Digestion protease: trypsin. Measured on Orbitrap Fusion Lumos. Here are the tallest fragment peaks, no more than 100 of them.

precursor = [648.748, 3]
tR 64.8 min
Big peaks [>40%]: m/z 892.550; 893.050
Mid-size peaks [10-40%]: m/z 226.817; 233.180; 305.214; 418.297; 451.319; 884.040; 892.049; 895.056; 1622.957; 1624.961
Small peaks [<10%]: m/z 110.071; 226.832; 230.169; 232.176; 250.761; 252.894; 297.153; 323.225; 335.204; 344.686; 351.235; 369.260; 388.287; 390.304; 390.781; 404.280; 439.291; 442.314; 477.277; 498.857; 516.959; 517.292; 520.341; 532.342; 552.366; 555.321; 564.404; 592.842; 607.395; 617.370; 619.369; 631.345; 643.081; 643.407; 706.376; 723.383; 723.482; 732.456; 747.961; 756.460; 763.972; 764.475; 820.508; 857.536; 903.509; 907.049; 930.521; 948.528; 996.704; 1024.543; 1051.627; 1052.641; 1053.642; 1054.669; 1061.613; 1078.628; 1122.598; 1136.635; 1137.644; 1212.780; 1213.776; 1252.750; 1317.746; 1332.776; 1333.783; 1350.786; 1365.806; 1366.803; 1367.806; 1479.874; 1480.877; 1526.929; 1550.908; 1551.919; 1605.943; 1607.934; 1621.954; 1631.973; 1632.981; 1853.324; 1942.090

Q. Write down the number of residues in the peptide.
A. Peptide length = 9 residues.

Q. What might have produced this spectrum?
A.
1) [+304.2071]-INSLSEIK[+304.2071]K[+304.2071] [0.99]

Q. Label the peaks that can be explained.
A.
451.319	y1+
442.314	y2++
996.704	y3+
498.857	y3++
1212.780	y5+
1526.929	y8+
763.972	y8++
418.297	b1+
532.342	b2+
619.369	b3+
732.456	b4+
948.528	b6+
1061.613	b7+
930.521	b6-H2O+
390.304	a1+
305.214	whole tag
764.475	y8++ M+1

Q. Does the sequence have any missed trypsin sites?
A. After K8; 1 in total.

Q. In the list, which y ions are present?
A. y1, y2, y3, y5 and y8.